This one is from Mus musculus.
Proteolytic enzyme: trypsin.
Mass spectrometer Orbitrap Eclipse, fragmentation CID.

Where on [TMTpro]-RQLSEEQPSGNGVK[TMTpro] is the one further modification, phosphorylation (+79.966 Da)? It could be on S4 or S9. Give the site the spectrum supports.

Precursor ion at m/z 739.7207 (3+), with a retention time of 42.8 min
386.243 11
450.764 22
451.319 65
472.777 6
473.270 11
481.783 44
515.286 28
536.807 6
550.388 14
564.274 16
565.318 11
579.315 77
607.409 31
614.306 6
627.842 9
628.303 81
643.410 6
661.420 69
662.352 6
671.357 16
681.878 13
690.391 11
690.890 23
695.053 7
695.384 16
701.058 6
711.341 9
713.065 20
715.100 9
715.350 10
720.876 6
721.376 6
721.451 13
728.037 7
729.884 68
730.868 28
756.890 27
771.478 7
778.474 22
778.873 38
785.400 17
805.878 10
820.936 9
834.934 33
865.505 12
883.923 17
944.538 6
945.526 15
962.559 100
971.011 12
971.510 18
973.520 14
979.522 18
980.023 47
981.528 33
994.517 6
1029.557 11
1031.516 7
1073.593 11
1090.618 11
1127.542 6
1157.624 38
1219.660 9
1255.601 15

A fit to y7++ at 481.783, b7++ at 628.303 and y7 at 962.559 is obtained with S4 and not with S9. The modification is assigned to S4: [TMTpro]-RQLS[Phospho]EEQPSGNGVK[TMTpro].

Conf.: 99%
Peaks accounted for: 386.243 [b4-H3PO4++], 450.764 [b5-H3PO4++], 451.319 [y1], 472.777 [y7-H2O++], 473.270 [y7-NH3++], 481.783 [y7++], 515.286 [b6-H3PO4++], 536.807 [y8-H2O++], 550.388 [y2], 564.274 [b6++], 579.315 [b7-H3PO4++], 607.409 [y3], 627.842 [b8-H3PO4++], 628.303 [b7++], 671.357 [b9-H3PO4++], 711.341 [b9-H2O++], 721.451 [y4], 756.890 [b11-H3PO4++], 771.478 [b4-H3PO4], 778.474 [y5], 785.400 [b12-H3PO4++], 805.878 [b11++], 834.934 [b13-H3PO4++], 865.505 [y6], 883.923 [b13++], 945.526 [y7-NH3], 962.559 [y7], 1029.557 [b6-H3PO4], 1073.593 [y8-NH3], 1090.618 [y8], 1127.542 [b6], 1157.624 [b7-H3PO4], 1219.660 [y9], 1255.601 [b7]